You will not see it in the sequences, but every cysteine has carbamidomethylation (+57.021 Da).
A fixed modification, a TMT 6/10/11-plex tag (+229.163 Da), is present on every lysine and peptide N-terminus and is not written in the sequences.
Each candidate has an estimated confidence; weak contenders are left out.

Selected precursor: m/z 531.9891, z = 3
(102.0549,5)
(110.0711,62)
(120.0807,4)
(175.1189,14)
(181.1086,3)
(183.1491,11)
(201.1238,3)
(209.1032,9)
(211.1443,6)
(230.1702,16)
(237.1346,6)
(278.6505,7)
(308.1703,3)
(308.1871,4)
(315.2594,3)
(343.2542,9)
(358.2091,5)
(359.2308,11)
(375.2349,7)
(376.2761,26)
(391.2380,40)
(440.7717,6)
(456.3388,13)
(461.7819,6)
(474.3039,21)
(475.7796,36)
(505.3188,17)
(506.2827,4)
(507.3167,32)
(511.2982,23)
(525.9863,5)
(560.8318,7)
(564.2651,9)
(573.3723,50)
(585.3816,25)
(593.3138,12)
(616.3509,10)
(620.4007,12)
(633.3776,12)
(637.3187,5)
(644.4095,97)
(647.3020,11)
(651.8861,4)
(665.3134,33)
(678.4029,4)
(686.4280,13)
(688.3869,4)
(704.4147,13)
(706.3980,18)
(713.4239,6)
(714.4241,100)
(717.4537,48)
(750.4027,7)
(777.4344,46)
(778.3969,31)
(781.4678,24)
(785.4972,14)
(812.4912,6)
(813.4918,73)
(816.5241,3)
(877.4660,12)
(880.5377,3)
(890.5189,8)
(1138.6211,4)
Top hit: LIEEVHAVVTVR (0.99)
Modified residues: only the fixed ones | Chemical formula: C69[13C]4H125N18[15N]O20 | Calculated monoisotopic mass: 1592.9453 Da | Precursor error: +0.1 ppm | Explained intensity: 62% | Backbone bonds with an ion: 10 of 11 | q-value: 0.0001 | Residues whose order the peaks leave open: T10-V11
Assignments: 102.05 is imm E, 110.07 is imm H, 175.12 is y1, 181.11 is int HA-CO, 201.12 is int VT, 209.10 is int HA, 230.17 is cleaved tag, 237.13 is int VH, 308.17 is int VHA, 315.26 is a1, 343.25 is b1, 358.21 is y3-NH3, 375.23 is y3, 391.24 is y7++, 440.77 is y8++, 456.34 is b2, 474.30 is y4, 475.78 is b6++, 511.30 is b7++, 525.99 is precursor-H2O+++, 560.83 is b8++, 573.37 is y5, 585.38 is b3, 644.41 is y6, 651.89 is b10-H2O++, 686.43 is a4, 714.42 is b4, 781.47 is y7, 785.50 is a5, 813.49 is b5, 880.54 is y8, 1138.62 is y10

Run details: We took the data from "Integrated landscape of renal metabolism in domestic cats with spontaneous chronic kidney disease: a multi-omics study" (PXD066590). Sample from Felis catus. Sample conditions: material: kidney medulla. The protease used was trypsin. Spectra from Orbitrap Fusion Lumos.